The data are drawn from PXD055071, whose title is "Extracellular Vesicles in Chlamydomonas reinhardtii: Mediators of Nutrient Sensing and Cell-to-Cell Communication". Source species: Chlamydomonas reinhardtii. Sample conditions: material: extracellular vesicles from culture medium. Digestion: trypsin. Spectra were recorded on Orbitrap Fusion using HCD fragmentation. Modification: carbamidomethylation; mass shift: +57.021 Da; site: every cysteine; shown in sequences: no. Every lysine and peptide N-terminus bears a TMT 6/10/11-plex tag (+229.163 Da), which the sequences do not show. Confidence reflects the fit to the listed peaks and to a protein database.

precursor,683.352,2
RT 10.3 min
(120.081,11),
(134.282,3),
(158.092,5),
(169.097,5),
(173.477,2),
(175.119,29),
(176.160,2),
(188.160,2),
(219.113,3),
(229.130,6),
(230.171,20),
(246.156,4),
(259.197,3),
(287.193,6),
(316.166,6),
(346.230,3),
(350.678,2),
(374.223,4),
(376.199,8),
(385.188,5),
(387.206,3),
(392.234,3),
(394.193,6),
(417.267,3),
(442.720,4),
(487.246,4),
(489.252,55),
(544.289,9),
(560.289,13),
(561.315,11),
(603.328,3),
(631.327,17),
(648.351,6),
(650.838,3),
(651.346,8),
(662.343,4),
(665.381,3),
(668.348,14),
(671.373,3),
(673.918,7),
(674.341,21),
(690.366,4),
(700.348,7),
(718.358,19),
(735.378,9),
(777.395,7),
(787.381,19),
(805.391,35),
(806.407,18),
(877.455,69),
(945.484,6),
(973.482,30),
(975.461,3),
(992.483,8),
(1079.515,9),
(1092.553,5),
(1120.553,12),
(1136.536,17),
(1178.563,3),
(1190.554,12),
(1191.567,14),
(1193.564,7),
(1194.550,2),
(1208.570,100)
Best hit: GSDAASSPAFAR, 99%
Molecular formula: C55[13C]4H93N16[15N]O20
Monoisotopic mass: 1364.6887 Da
Cleavages seen: 10 of 11
Neutral mass: 1364.689 Da
Termini: one end was not made by the enzyme
Ions assigned: y9 = 877.46 | b3 = 489.25 | b7 = 805.39 | b9 = 973.48 | y1 = 175.12 | prec-H2O++ = 674.34 | intact tag = 230.17 | b6 = 718.36 | b7-H2O = 787.38 | b5 = 631.33 | b4 = 560.29 | b10 = 1120.55 | y5 = 561.32 | immonium F = 120.08 | y7 = 735.38 | y5-NH3 = 544.29 | y11 = 1079.52 | y3-NH3 = 376.20 | y10 = 992.48 | a7 = 777.40 | b6-H2O = 700.35 | b1 = 287.19 | y6-NH3++ = 316.17 | a9 = 945.48 | y6 = 648.35 | y2-NH3 = 229.13 | a10 = 1092.55 | y1-NH3 = 158.09 | internal PA = 169.10 | b2 = 374.22 | y2 = 246.16 | a6 = 690.37 | a2 = 346.23 | internal AF = 219.11 | a5 = 603.33 | y10-NH3 = 975.46 | internal PAFA = 387.21 | a1 = 259.20